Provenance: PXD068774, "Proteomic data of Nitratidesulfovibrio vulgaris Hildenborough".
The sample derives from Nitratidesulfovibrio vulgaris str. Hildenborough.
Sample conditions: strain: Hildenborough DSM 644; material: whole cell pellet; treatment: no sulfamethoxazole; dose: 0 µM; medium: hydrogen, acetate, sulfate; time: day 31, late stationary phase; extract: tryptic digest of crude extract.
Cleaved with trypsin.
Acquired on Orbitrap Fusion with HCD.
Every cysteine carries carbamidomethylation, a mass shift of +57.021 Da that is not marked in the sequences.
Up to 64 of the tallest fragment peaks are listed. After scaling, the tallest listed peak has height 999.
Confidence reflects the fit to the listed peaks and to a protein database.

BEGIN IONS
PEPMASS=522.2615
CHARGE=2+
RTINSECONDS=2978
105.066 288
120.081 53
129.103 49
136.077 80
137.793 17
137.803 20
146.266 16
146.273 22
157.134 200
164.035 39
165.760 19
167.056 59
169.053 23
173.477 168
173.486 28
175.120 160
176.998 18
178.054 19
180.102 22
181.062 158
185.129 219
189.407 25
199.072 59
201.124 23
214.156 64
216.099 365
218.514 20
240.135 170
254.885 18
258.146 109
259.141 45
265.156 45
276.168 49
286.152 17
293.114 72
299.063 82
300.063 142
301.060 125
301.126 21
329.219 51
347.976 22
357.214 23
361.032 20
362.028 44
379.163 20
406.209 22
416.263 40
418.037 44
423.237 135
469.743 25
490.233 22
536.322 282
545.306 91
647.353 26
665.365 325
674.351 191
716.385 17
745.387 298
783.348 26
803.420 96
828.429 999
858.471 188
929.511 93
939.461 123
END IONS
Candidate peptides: {"SQYELFTR": 0.99}
Molecular formula: C47H70N12O15
Monoisotopic mass: 1042.5084 Da
Precursor error: +0.1 ppm
Share of listed intensity explained: 45%
Organism: Nitratidesulfovibrio vulgaris
Precursor neutral mass: 1042.508 Da
Matched peaks: 120.081 Imm-F, 136.077 Imm-Y, 175.120 y1+, 199.072 b2-NH3+, 216.099 b2+, 259.141 y2-NH3+, 276.168 y2+, 293.114 int(YE), 379.163 b3+, 406.209 y3-NH3+, 423.237 y3+, 469.743 y7-H2O++, 536.322 y4+, 647.353 y5-H2O+, 665.365 y5+, 828.429 y6+, 939.461 y7-NH3+